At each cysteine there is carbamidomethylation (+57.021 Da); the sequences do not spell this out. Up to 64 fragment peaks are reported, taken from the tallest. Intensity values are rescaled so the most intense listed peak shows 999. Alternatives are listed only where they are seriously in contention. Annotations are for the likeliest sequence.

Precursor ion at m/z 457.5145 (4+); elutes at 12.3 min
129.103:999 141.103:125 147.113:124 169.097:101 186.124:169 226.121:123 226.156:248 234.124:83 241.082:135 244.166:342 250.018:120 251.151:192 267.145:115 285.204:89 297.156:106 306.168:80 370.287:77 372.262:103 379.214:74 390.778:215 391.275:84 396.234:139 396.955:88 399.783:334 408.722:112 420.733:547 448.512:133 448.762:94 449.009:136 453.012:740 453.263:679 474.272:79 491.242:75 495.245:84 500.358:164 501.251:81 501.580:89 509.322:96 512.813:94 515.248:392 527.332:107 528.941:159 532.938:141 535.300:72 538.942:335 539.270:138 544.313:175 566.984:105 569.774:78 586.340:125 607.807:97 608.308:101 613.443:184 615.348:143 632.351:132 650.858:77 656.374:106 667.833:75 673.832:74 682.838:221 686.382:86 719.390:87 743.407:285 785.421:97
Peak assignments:
ion	m/z
y1 +K	147.113
y2 +P	244.166
y3 +K	372.262
y4 +K	500.358
y5 +L	613.443
y7(2+) +GK	399.783
y10(2+) +EED	586.340
y11(2+) +E	650.858
b2 +RK	285.204
b4 +LE	527.332
b5 +E	656.374
b6 +E	785.421
b8(2+) +ED	515.248
b10(2+) +GK	607.807
y1-18	129.103
y2-18	226.156
y9-18(2+)	512.813
b4-18	509.322
b12-18(2+)	719.390
prec-18(4+)	453.012
prec-17(4+)	453.263
b10(2+) isotope	608.308
Potential peptides:
#1 RKLEEEEDGKLKKPK (confidence 99%)
Modifications: none | Calculated mass: 1826.0262 Da | Error: +1.5 ppm | From protein: DNA topoisomerase 1 (TOP1, P11387) | Measured neutral mass: 1826.029 Da

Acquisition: Source species: Homo sapiens. Sample conditions: treatment: SP1 motif DNA; method: label-free; reduction/alkylation: DTT and iodoacetamide. The sample was digested using trypsin. The technique used to fragment the peptides was HCD.